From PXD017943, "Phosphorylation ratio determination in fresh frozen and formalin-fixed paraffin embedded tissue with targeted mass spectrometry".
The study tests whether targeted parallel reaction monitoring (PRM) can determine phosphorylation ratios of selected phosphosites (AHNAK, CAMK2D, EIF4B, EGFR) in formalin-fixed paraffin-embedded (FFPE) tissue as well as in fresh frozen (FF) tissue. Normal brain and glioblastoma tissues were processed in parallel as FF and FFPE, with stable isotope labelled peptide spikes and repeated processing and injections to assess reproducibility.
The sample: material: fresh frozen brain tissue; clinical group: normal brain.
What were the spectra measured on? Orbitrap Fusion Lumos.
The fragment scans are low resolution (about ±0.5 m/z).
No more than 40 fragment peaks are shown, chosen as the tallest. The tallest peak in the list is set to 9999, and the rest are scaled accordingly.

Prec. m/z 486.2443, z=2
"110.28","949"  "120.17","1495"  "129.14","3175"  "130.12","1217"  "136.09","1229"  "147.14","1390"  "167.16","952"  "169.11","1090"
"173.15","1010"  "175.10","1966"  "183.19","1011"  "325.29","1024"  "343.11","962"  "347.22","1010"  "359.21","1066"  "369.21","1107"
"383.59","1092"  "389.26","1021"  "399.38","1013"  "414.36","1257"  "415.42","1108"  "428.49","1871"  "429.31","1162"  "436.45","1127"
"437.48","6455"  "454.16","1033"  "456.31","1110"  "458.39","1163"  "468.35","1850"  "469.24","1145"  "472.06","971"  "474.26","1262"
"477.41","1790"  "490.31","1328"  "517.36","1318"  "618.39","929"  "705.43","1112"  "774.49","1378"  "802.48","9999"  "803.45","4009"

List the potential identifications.
#1 VS[+79.9663]STGLSLK	very likely, 90%
#2 APT[+79.9663]PPPRR	long shot, 5%
More than one peptide fits the precursor and some of the fragments.

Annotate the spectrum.
* 147.14 = y1
* 347.22 = y3
* 517.36 = y5
* 618.39 = y6
* 705.43 = y7
* 129.14 = y1-H2O
* 774.49 = y8-H3PO4
* 169.11 = b2-H3PO4
* 414.36 = b5-H3PO4
* 437.48 = precursor-H3PO4^2
* 477.41 = precursor-H2O^2

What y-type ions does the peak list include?
y1, y3, y5, y6 and y7.